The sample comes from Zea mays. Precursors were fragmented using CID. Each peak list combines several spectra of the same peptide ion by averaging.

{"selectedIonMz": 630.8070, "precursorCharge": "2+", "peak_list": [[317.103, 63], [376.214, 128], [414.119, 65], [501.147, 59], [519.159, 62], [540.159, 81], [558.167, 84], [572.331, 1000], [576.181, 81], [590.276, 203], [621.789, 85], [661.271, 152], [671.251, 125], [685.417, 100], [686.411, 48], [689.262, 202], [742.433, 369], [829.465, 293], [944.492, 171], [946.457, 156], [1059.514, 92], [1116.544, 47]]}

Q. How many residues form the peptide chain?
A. 14 residues.

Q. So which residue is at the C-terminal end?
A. Lysine, symbol K.

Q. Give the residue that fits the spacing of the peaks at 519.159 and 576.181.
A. Observed difference: 57.022. Matching residue: glycine (G). Residue mass: 57.021.

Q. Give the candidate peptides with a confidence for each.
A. SGGDDSGIPVASAK, 99%

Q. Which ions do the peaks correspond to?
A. y4 at 376.214; y6 at 572.331; y7 at 685.417; y8 at 742.433; y9 at 829.465; y10 at 944.492; y11 at 1059.514; y12 at 1116.544; b4 at 317.103; b6 at 519.159; b7 at 576.181; b8 at 689.262; b5-H2O at 414.119; b6-H2O at 501.147; b7-H2O at 558.167; b8-H2O at 671.251; a8 at 661.271; precursor-H2O++ at 621.789; y7 isotope at 686.411

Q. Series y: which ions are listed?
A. y4, y6, y7, y8, y9, y10, y11 and y12.

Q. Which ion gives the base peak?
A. Identity of m/z 572.331: y6 - the last 6 residues (PVASAK), charge 1+.

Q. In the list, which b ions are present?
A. b4, b6, b7 and b8.

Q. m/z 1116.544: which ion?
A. The peak at m/z 1116.544 belongs to y12, i.e. the last 12 residues (GDDSGIPVASAK), charge 1+.